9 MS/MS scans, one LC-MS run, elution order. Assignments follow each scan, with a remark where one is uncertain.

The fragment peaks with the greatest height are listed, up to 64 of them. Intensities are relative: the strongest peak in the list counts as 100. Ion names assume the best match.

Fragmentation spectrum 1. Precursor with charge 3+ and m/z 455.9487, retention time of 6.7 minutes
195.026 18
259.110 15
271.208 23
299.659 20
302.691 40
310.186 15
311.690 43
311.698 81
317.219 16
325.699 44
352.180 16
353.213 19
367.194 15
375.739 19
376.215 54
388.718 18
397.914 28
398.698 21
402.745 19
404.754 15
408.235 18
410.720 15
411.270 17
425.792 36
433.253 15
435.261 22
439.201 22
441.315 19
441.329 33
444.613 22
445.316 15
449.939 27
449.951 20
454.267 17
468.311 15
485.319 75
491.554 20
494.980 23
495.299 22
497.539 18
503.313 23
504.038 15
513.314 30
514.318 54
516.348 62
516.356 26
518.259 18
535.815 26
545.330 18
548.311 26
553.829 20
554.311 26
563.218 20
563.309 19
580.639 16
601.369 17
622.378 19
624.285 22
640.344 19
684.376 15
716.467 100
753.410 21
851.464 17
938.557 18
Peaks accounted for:
  716.467 y(7)
  485.319 a(5)
  516.348 y(5)
  376.215 b(7)++
  513.314 b(5)
  495.299 b(5)-H2O
  553.829 b(11)++
  449.951 prec-H2O+++
  601.369 b(12)-H2O++
  317.219 y(3)
  445.316 y(4)
Proposed peptide: RLVSGHTVAKGLK [99%]
Modified residues: none
From protein: Bile salt-activated lipase (Cel, Q64285)
Position in protein: 366-378
Taxon: Mus musculus

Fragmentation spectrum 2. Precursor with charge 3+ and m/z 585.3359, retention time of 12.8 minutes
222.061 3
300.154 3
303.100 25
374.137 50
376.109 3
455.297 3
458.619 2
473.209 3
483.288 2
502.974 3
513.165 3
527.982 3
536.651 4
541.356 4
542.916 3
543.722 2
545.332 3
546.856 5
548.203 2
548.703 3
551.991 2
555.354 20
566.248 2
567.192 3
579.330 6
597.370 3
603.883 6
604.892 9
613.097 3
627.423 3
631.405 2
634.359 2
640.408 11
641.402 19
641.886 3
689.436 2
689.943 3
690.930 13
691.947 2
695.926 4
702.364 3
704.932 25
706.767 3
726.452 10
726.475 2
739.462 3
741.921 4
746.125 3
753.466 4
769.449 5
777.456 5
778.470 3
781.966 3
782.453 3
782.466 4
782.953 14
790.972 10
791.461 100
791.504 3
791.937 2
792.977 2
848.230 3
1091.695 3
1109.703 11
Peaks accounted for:
  791.461 b(14)++
  374.137 b(3)
  303.100 b(2)
  641.402 y(12)++
  782.953 b(14)-NH3++
  690.930 y(13)++
  790.972 y(15)++
  726.452 y(14)++
  579.330 prec-H2O+++
  782.466 y(8)-NH3
  741.921 b(13)++
  782.453 b(14)-H2O++
  300.154 internal EAV
  455.297 y(9)-H2O++
  473.209 b(4)
  781.966 y(15)-H2O++
Proposed peptide: (ac)-MEAVPEKKKKVATVPG [90%]
Modified residues: acetylation on the N-terminus
From protein: Large ribosomal subunit protein uL30 (Rpl7, P14148)
Position in protein: 1-16
Taxon: Mus musculus

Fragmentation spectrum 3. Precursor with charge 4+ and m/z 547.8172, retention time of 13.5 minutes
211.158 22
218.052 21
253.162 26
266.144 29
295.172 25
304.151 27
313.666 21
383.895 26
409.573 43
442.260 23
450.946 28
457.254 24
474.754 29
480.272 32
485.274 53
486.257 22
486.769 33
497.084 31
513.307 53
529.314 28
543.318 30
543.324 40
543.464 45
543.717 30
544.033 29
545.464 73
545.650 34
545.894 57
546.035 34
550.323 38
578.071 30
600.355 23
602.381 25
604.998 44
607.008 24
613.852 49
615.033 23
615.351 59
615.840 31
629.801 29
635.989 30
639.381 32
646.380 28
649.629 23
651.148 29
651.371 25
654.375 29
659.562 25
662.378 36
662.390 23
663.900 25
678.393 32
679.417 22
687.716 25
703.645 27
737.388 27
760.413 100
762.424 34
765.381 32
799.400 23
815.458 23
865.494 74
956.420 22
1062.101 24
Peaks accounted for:
  760.413 y(7)
  865.494 b(8)
  615.351 b(12)++
  613.852 y(12)++
  409.573 y(12)+++
  662.378 y(13)++
  480.272 y(9)++
  543.318 prec-H2O++++
  654.375 b(6)-NH3
  646.380 y(5)
Proposed peptide: KLETKAGHPPAVKAGGMRIVQ [90%]
Modified residues: none
From protein: Death-associated protein 1 (Dap, Q91XC8)
Position in protein: 8-28
Taxon: Mus musculus

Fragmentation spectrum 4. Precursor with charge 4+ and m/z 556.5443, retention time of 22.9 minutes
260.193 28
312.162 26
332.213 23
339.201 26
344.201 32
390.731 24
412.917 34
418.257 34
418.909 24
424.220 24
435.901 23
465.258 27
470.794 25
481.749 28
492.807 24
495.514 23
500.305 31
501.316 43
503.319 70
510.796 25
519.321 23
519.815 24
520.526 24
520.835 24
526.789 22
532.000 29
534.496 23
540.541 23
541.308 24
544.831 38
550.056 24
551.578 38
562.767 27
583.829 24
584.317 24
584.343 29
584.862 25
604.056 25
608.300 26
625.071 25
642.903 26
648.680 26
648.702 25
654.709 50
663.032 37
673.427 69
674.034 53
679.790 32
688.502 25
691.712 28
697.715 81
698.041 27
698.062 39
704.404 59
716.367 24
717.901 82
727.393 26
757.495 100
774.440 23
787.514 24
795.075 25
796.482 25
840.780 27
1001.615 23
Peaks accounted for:
  503.319 y(5)
  673.427 y(7)
  260.193 y(2)
  716.367 b(6)-NH3
Proposed peptide: SQLYQLPDEESLFAVSGVKL [60%]

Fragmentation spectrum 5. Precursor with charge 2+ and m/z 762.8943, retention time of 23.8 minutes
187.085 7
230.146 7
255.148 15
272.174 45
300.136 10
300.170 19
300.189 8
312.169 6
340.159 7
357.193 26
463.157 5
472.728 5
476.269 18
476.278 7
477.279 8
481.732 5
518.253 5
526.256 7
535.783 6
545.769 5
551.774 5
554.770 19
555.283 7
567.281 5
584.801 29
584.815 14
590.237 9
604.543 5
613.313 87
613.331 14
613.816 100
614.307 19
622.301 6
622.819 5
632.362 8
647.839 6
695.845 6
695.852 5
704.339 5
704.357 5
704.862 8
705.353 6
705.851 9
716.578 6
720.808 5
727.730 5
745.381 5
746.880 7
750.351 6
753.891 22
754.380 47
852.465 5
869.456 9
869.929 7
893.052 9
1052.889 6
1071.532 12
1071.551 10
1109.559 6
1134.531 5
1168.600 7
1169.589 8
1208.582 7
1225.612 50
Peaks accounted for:
  613.816 y(12)++ isotope
  613.313 y(12)++
  1225.612 y(12)
  754.380 prec-NH3++
  272.174 a(2)
  584.801 y(11)++
  357.193 b(3)
  753.891 prec-H2O++
  300.170 b(2)
  476.269 y(4)
  1071.551 y(10)
  704.862 b(13)++ isotope
  632.362 y(6)
  1208.582 y(12)-NH3
  1168.600 y(11)
  695.845 b(13)-NH3++
  704.357 b(13)++
Proposed peptide: WIGPPNNNGVTKEV [90%]
Modified residues: none

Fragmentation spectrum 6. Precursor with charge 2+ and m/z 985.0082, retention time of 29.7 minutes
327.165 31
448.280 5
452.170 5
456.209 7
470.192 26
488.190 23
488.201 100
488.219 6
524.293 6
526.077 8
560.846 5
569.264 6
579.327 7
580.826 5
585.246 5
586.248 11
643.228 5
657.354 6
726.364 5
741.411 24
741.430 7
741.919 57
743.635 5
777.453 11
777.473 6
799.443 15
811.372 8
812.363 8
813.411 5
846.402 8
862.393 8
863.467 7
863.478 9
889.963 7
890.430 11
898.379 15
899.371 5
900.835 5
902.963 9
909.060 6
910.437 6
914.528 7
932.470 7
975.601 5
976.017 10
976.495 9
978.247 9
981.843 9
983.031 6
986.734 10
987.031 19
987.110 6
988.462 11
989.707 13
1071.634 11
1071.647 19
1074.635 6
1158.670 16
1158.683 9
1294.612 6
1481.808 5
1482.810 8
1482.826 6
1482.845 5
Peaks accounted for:
  488.201 b(4)
  470.192 b(4)-H2O
  741.411 y(15)++
  1071.647 y(11)
  1158.670 y(12)
  898.379 b(8)
  976.017 prec-H2O++
  976.495 prec-NH3++
  902.963 b(18)-H2O++
  1482.810 y(15) isotope
  846.402 b(17)-H2O++
  456.209 internal DKDP
  1294.612 b(12)
  1481.808 y(15)
  448.280 y(4)
  585.246 b(5)
Proposed peptide: (ac)-SDKDPPESPVVTGVASTLK [90%]
Modified residues: acetylation on the N-terminus
From protein: Protein FAM114A2 (Fam114a2, Q8VE88)
Position in protein: 2-20
Taxon: Mus musculus

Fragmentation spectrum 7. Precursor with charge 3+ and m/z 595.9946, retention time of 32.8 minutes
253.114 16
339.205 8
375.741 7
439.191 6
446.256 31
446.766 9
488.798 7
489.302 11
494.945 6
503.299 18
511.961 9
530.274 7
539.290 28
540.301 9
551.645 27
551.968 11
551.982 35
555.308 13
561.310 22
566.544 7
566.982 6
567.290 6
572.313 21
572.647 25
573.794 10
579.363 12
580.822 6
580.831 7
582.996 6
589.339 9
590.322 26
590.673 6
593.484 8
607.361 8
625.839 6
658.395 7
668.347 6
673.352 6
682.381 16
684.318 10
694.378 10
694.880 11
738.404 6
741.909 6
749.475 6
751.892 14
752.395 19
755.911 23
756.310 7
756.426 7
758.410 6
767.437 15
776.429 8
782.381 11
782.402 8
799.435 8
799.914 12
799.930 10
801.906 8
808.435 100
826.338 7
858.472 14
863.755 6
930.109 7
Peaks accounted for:
  808.435 y(13)++
  446.256 b(8)++
  539.290 y(13)+++
  590.322 prec-NH3+++
  572.647 y(14)+++ isotope
  572.313 y(14)+++
  752.395 y(12)++ isotope
  253.114 y(2)
  767.437 b(13)++
  751.892 y(12)++
  799.914 y(13)-NH3++
  694.880 y(11)++ isotope
  782.381 y(6)
  573.794 y(9)++
  694.378 y(11)++
  799.930 y(13)-H2O++ isotope
  799.435 y(13)-H2O++
  530.274 internal NTKW
  439.191 y(3)
  668.347 y(5)
  567.290 y(4)
Proposed peptide: AVLDKLHNLNTKWFS [99%]
Modified residues: none

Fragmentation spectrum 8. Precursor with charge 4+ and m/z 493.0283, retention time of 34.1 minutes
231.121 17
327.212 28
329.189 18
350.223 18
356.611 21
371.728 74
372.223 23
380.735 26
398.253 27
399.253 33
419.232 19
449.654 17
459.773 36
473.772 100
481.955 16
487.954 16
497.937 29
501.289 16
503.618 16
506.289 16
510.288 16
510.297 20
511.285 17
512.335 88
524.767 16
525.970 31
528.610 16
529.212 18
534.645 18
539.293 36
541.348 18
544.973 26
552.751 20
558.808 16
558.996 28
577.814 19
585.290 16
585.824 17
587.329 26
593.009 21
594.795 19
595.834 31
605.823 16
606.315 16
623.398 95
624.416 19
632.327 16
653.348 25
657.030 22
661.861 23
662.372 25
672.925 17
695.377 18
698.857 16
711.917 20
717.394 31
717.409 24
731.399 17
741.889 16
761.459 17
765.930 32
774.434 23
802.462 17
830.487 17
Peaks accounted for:
  473.772 b(8)++
  623.398 b(6)
  371.728 b(7)-H2O++
  539.293 b(9)++
  595.834 b(10)++
  717.394 b(12)++
  327.212 b(3)
  398.253 b(4)
  380.735 b(7)++
  653.348 b(11)++
  372.223 b(7)-NH3++
  657.030 prec+++
Proposed peptide: RVAAPKHWMLDKLTGVF [99%]
Modified residues: none
From protein: Small ribosomal subunit protein eS4 (Rps4x, P62702)
Position in protein: 11-27
Taxon: Mus musculus

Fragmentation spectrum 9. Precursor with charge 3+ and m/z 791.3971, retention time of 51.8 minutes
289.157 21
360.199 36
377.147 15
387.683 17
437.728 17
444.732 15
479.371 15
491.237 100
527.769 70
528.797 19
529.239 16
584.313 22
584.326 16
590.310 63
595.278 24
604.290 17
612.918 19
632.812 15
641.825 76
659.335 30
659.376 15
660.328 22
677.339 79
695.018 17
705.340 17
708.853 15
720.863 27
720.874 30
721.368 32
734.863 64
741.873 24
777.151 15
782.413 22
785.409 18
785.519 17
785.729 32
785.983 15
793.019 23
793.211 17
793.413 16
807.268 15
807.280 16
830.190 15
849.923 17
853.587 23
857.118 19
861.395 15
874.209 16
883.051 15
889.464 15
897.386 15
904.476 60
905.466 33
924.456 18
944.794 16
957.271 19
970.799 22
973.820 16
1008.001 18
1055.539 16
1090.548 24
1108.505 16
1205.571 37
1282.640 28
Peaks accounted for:
  491.237 y(4)
  677.339 y(6)
  641.825 b(11)++
  527.769 b(9)++
  734.863 b(12)++
  590.310 y(5)
  904.476 y(8)
  1205.571 y(10)
  360.199 y(3)
  785.729 prec-NH3+++
  659.335 y(6)-H2O
  1282.640 b(11)
  1090.548 y(9)
  584.313 b(10)++
  289.157 y(2)
  387.683 y(7)-NH3++
  437.728 b(8)-NH3++
  529.239 internal DWIN
  632.812 b(11)-H2O++
Proposed peptide: SVFTRVSNYIDWINSVMARN [90%]
Modified residues: none
From protein: Chymotrypsin-like elastase family member 2A (Cela2a, P05208)
Position in protein: 252-271
Taxon: Mus musculus

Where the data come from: Sample from Mus musculus. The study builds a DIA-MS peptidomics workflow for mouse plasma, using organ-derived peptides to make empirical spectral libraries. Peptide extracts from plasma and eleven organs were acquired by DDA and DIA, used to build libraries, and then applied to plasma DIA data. Proteolytic digestion was not part of the sample preparation. Acquisition instrument: timsTOF HT.